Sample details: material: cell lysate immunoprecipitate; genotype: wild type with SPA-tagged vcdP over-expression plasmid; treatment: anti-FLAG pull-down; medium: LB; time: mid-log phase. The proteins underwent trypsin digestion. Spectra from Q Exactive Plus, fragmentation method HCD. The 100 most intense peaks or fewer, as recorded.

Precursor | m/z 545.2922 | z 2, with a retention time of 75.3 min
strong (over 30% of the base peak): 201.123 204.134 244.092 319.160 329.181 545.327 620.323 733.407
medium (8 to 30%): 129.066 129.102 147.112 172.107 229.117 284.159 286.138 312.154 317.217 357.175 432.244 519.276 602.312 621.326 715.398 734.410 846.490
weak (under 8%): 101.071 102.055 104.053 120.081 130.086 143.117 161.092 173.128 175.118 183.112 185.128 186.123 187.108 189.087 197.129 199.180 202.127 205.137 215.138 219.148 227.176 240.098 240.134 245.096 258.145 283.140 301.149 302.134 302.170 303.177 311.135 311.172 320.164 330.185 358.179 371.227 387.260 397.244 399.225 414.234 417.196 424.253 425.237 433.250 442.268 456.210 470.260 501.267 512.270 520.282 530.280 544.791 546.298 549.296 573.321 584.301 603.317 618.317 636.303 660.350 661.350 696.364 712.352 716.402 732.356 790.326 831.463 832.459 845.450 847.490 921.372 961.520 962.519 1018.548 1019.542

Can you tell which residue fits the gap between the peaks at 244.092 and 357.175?
The spacing comes out at 113.083. That corresponds to leucine or isoleucine (L/I), residue mass 113.084.

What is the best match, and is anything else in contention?
AGDIITSLN(deam)GK
How sure: 99%
Alternatives: none in contention

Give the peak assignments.
a2 = 101.071; b2 = 129.066; y1-H2O = 129.102; y1-NH3 = 130.086; y1 = 147.112; TS-CO internal = 161.092; SL-CO internal = 173.128; SL-H2O internal = 183.112; y2-H2O = 186.123; y2-NH3 = 187.108; TS internal = 189.087; IT-H2O internal = 197.129; II-CO internal = 199.180; SL internal = 201.123; SL internal 13C = 202.127; y2 = 204.134; y2 13C = 205.137; IT internal = 215.138; II internal = 227.176; DI internal = 229.117; b3 = 244.092; b3 13C = 245.096; ITS-H2O internal = 284.159; GDI internal = 286.138; y3-H2O = 301.149; y3-NH3 = 302.134; ITS internal = 302.170; y3 = 319.160; y3 13C = 320.164; a4 = 329.181; a4 13C = 330.185; b4 = 357.175; b4 13C = 358.179; GDII internal = 399.225; y4-H2O = 414.234; TSLN(deam) internal = 417.196; y4 = 432.244; y4 13C = 433.250; a5 = 442.268; b5 = 470.260; y5-H2O = 501.267; y5 = 519.276; y5 13C = 520.282; y6-H2O = 602.312; y6-H2O 13C = 603.317; y6 = 620.323; y6 13C = 621.326; y7-H2O = 715.398; y7-H2O 13C = 716.402; y7 = 733.407; y7 13C = 734.410; y8 = 846.490; y8 13C = 847.490; y9 = 961.520; y9 13C = 962.519

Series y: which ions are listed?
y1, y2, y3, y4, y5, y6, y7, y8 and y9.

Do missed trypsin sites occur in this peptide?
Count: 0.

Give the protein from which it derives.
peptidase Do (VC_0566, Q9KUF5), residues 311 to 321.

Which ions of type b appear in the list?
b2, b3, b4 and b5.